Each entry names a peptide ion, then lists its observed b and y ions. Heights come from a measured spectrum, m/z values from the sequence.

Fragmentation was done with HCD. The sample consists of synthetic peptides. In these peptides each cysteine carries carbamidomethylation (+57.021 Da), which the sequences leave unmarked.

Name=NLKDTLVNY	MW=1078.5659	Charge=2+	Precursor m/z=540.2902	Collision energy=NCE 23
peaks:
(182.081; 60) "y1"
(228.134; 14) "b2"
(286.656; 1) "b5++"
(296.124; 100) "y2"
(343.198; 5) "b6++"
(356.229; 4) "b3"
(392.732; 6) "b7++"
(395.193; 7) "y3"
(449.753; 4) "b8++"
(471.256; 8) "b4"
(508.277; 1) "y4"
(572.304; 12) "b5"
(609.324; 1) "y5"
(685.388; 67) "b6"
(724.351; 1) "y6"
(784.456; 64) "b7"
(852.446; 14) "y7"
(898.499; 19) "b8"
(965.530; 1) "y8"

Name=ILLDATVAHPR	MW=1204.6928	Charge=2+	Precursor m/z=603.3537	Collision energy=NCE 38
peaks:
(175.119; 18) "y1"
(227.175; 100) "b2"
(272.172; 59) "y2"
(290.172; 3) "y5++"
(340.259; 2) "b3"
(340.696; 4) "y6++"
(376.214; 5) "y7++"
(409.231; 27) "y3"
(433.728; 4) "y8++"
(455.286; 4) "b4"
(480.268; 54) "y4"
(490.270; 5) "y9++"
(526.324; 1) "b5"
(546.812; 1) "y10++"
(579.336; 35) "y5"
(680.384; 52) "y6"
(751.421; 74) "y7"
(866.448; 91) "y8"
(979.532; 82) "y9"
(1092.616; 11) "y10"

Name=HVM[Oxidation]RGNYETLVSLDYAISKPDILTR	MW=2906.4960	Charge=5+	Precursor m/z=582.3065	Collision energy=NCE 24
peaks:
(237.135; 3) "b2"
(357.711; 4) "y6++"
(368.835; 3) "b9+++"
(389.251; 3) "y3"
(421.758; 7) "y7++"
(426.247; 16) "y11+++"
(465.274; 21) "y8++"
(468.563; 9) "b12+++"
(502.224; 5) "b8++"
(502.335; 4) "y4"
(521.816; 60) "y9++"
(552.748; 58) "b9++"
(557.335; 100) "y10++"
(609.290; 94) "b10++"
(638.867; 60) "y11++"
(658.824; 55) "b11++"
(660.328; 7) "b17+++"
(689.339; 5) "b18+++"
(696.380; 92) "y12++"
(702.340; 45) "b12++"
(714.414; 34) "y6"
(752.922; 13) "y13++"
(758.882; 6) "b13++"
(796.438; 47) "y14++"
(816.396; 56) "b14++"
(842.509; 4) "y7"
(845.972; 8) "y15++"
(897.928; 4) "b15++"
(929.541; 13) "y8"

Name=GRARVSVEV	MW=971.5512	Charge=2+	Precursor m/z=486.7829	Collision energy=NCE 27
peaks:
(118.086; 18) "y1"
(214.130; 8) "b2"
(221.138; 3) "b4++"
(247.129; 13) "y2"
(270.672; 4) "b5++"
(314.188; 6) "b6++"
(346.197; 6) "y3"
(363.722; 12) "b7++"
(428.243; 100) "b8++"
(441.268; 5) "b4"
(458.272; 3) "y8++"
(688.399; 3) "y6"
(759.436; 21) "y7"

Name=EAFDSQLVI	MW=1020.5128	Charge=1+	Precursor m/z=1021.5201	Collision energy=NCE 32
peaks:
(201.087; 100) "b2"
(231.170; 13) "y2"
(348.155; 39) "b3"
(463.182; 77) "b4"
(550.214; 39) "b5"
(678.273; 92) "b6"
(791.357; 82) "b7"

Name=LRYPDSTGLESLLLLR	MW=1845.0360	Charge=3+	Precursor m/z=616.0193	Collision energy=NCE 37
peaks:
(175.119; 43) "y1"
(270.192; 13) "b2"
(288.203; 27) "y2"
(323.171; 4) "b5++"
(366.687; 1) "b6++"
(401.287; 54) "y3"
(433.256; 10) "b3"
(445.722; 6) "b8++"
(502.264; 5) "b9++"
(514.371; 91) "y4"
(566.785; 2) "b10++"
(610.301; 2) "b11++"
(627.455; 36) "y5"
(645.336; 43) "b5"
(714.487; 100) "y6"
(732.367; 10) "b6"
(833.415; 9) "b7"
(843.530; 76) "y7"
(890.437; 93) "b8"
(956.614; 8) "y8"
(1003.521; 19) "b9"
(1013.635; 12) "y9"
(1114.683; 1) "y10"
(1132.563; 6) "b10"
(1219.595; 5) "b11"
(1332.679; 2) "b12"

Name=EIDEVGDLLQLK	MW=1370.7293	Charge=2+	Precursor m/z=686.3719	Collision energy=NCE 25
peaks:
(147.113; 5) "y1"
(243.134; 13) "b2"
(260.197; 8) "y2"
(358.161; 5) "b3"
(388.255; 10) "y3"
(393.740; 1) "y7++"
(443.274; 1) "y8++"
(487.203; 15) "b4"
(501.340; 8) "y4"
(507.795; 1) "y9++"
(565.309; 1) "y10++"
(586.272; 7) "b5"
(614.424; 8) "y5"
(621.851; 1) "y11++"
(643.293; 1) "b6"
(729.451; 8) "y6"
(758.320; 1) "b7"
(786.472; 100) "y7"
(871.404; 2) "b8"
(885.540; 32) "y8"
(984.488; 1) "b9"
(1014.583; 9) "y9"
(1112.547; 1) "b10"
(1129.610; 35) "y10"
(1225.631; 1) "b11"

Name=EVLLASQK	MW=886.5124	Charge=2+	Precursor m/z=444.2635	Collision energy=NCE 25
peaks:
(147.113; 4) "y1"
(229.118; 22) "b2"
(273.666; 6) "y5++"
(275.171; 3) "y2"
(330.208; 19) "y6++"
(342.202; 6) "b3"
(362.203; 31) "y3"
(379.742; 1) "y7++"
(433.241; 100) "y4"
(455.286; 1) "b4"
(526.324; 1) "b5"
(546.325; 61) "y5"
(659.409; 60) "y6"
(758.477; 1) "y7"

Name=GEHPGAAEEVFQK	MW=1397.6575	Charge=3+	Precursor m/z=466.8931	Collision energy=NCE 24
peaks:
(147.113; 19) "y1"
(187.071; 5) "b2"
(211.624; 2) "y3++"
(261.158; 16) "y4++"
(275.124; 6) "b6++"
(275.171; 18) "y2"
(310.643; 35) "b7++"
(324.130; 15) "b3"
(325.679; 4) "y5++"
(375.164; 37) "b8++"
(390.200; 7) "y6++"
(421.183; 1) "b4"
(422.240; 100) "y3"
(425.719; 5) "y7++"
(439.686; 28) "b9++"
(478.204; 6) "b5"
(489.220; 9) "b10++"
(521.308; 74) "y4"
(538.275; 7) "y10++"
(549.242; 64) "b6"
(562.754; 2) "b11++"
(606.804; 3) "y11++"
(620.279; 79) "b7"
(650.351; 77) "y5"
(749.321; 39) "b8"
(779.393; 25) "y6"
(850.430; 3) "y7"
(878.364; 30) "b9"
(977.432; 5) "b10"

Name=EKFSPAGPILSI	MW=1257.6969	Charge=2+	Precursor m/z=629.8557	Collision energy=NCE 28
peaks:
(132.102; 20) "y1"
(219.134; 100) "y2"
(258.145; 4) "b2"
(332.218; 18) "y3"
(405.213; 6) "b3"
(407.708; 14) "b8++"
(464.250; 13) "b9++"
(492.245; 18) "b4"
(520.792; 12) "b10++"
(542.355; 7) "y5"
(564.308; 15) "b11++"
(589.298; 1) "b5"
(599.376; 8) "y6"
(660.335; 7) "b6"
(717.357; 11) "b7"
(767.466; 24) "y8"
(814.409; 1) "b8"
(854.498; 4) "y9"
(927.493; 48) "b9"
(1001.567; 3) "y10"
(1040.578; 43) "b10"
(1127.609; 10) "b11"

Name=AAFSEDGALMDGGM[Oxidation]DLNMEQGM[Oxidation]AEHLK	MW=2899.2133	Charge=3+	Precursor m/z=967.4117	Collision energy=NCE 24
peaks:
(143.081; 20) "b2"
(147.113; 17) "y1"
(260.197; 11) "y2"
(290.150; 32) "b3"
(377.182; 24) "b4"
(397.256; 11) "y3"
(506.225; 12) "b5"
(526.298; 7) "y4"
(595.271; 15) "y10++"
(597.336; 14) "y5"
(621.251; 19) "b6"
(652.292; 11) "y11++"
(678.273; 10) "b7"
(708.834; 11) "y12++"
(749.310; 22) "b8"
(766.348; 10) "y13++"
(801.392; 26) "y7"
(862.394; 13) "b9"
(896.887; 25) "y16++"
(929.451; 56) "y8"
(954.400; 32) "y17++"
(1019.920; 100) "y18++"
(1058.494; 11) "y9"
(1076.463; 87) "y19++"
(1111.981; 25) "y20++"
(1140.492; 75) "y21++"
(1189.534; 23) "y10"
(1198.005; 66) "y22++"
(1222.505; 8) "b13"
(1262.527; 43) "y23++"
(1303.577; 18) "y11"
(1306.043; 69) "y24++"
(1379.577; 15) "y25++"
(1416.661; 11) "y12"
(1531.688; 6) "y13"

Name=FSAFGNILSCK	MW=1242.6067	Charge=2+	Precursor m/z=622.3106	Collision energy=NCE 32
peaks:
(147.113; 10) "y1"
(235.108; 48) "b2"
(306.145; 24) "b3"
(307.143; 24) "y2"
(394.175; 62) "y3"
(453.213; 2) "b4"
(469.742; 10) "y8++"
(505.260; 3) "y9++"
(507.260; 45) "y4"
(510.235; 2) "b5"
(548.776; 1) "y10++"
(620.344; 17) "y5"
(734.387; 18) "y6"
(737.362; 3) "b7"
(791.408; 100) "y7"
(850.446; 2) "b8"
(938.476; 68) "y8"
(1009.514; 55) "y9"
(1096.546; 31) "y10"

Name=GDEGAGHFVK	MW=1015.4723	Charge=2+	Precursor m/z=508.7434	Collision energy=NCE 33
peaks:
(147.113; 93) "y1"
(173.056; 43) "b2"
(246.181; 14) "y2"
(302.098; 10) "b3"
(358.198; 26) "y7++"
(393.250; 19) "y3"
(422.719; 12) "y8++"
(480.233; 25) "y9++"
(530.309; 12) "y4"
(587.330; 39) "y5"
(658.367; 27) "y6"
(715.389; 100) "y7"
(771.306; 17) "b8"
(844.431; 24) "y8"
(870.374; 34) "b9"

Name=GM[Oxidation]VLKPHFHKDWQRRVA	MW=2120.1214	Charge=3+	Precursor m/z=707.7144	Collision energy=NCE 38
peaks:
(205.064; 59) "b2"
(304.133; 27) "b3"
(345.224; 3) "y3"
(408.235; 23) "y6++"
(598.326; 7) "y9++"
(671.860; 12) "y10++"
(740.389; 14) "y11++"
(788.916; 100) "y12++"
(815.464; 21) "y6"
(852.963; 18) "y13++"
(909.505; 23) "y14++"
(959.040; 6) "y15++"